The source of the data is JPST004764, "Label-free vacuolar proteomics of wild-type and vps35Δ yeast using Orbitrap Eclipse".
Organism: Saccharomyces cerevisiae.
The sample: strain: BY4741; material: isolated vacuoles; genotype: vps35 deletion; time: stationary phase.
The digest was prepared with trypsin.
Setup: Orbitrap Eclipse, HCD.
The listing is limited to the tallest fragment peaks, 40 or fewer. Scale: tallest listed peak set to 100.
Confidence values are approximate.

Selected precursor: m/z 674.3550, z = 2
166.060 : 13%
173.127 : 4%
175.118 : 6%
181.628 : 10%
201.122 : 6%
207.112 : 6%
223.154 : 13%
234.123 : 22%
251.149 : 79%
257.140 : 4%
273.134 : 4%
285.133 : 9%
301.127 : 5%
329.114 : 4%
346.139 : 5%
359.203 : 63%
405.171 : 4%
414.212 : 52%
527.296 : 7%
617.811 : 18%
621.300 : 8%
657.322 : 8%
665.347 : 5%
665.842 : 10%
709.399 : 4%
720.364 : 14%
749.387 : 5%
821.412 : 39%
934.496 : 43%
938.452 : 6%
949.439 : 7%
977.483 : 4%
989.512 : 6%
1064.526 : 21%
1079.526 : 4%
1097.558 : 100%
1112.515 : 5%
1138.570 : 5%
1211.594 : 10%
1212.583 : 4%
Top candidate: LHYITVFDPSR
Confidence: secure
Not ruled out: none close
Modifications: none
Calculated monoisotopic mass: 1346.6983 Da
Precursor mass error: -2.1 ppm
Matched intensity: 76%
Bond coverage: 8 of 10
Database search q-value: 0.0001
Source protein: Vacuolar fusion protein CCZ1 (CCZ1, P38273)
Position in protein: 3-13
Organism: Saccharomyces cerevisiae
Precursor neutral mass: 1346.695 Da
Residues whose order the peaks leave open: F7-D8, P9-S10
Interpreted peaks: y_9+ = 1097.558, b_2+ = 251.149, y_3+ = 359.203, b_3+ = 414.212, y_8+ = 934.496, y_7+ = 821.412, y_10++ = 617.811, y_6+ = 720.364, a_2+ = 223.154, precursor-NH3++ = 665.842, y_5+ = 621.300, b_4+ = 527.296, y_1+ = 175.118, TV internal = 201.122, b_8+ = 989.512, HY internal = 301.127, precursor-H2O++ = 665.347, TV-CO internal = 173.127, HY-CO internal = 273.134, b_6-H2O+ = 709.399